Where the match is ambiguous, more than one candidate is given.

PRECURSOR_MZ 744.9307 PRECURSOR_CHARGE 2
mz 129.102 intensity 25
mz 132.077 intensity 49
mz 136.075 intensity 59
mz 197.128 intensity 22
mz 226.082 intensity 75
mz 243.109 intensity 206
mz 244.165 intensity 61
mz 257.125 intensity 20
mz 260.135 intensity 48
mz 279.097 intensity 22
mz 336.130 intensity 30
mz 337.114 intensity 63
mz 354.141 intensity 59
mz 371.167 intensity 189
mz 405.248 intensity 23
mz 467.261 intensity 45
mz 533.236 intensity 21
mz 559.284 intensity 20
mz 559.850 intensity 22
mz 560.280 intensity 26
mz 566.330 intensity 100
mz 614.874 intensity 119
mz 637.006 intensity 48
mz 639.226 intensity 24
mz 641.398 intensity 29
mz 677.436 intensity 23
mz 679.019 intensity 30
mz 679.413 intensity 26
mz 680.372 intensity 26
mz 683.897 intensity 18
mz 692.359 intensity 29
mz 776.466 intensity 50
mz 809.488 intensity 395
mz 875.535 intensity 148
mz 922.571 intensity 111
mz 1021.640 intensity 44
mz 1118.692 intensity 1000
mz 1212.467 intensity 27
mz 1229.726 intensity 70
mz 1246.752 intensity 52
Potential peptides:
#1 NQQPVLPAGLQVPK, very high
Elemental formula: C67H113N19O19
Precursor mass error: +0.6 ppm
Intensity explained: 74%
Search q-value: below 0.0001
Protein's organism: Homo sapiens
Precursor neutral mass: 1487.847 Da
Stretches of unproven order: N1-Q2, P7-A8, G9-V12, P13-K14
Peak annotations:
129.10 → y1-18
197.13 → internal PV
226.08 → b2-17
243.11 → b2
244.17 → y2
257.13 → internal QQ
354.14 → b3-17
371.17 → b3
405.25 → y8^2+
467.26 → internal PAGLQ
559.85 → y11^2+
566.33 → internal PAGLQV
641.40 → y6
680.37 → b6
809.49 → y8
922.57 → y9
1021.64 → y10
1118.69 → y11
1229.73 → y12-17
1246.75 → y12

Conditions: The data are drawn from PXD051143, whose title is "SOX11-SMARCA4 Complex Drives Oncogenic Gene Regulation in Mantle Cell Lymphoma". The sample under study is from Homo sapiens. Protease used: trypsin. Acquired on Orbitrap Fusion Lumos with HCD.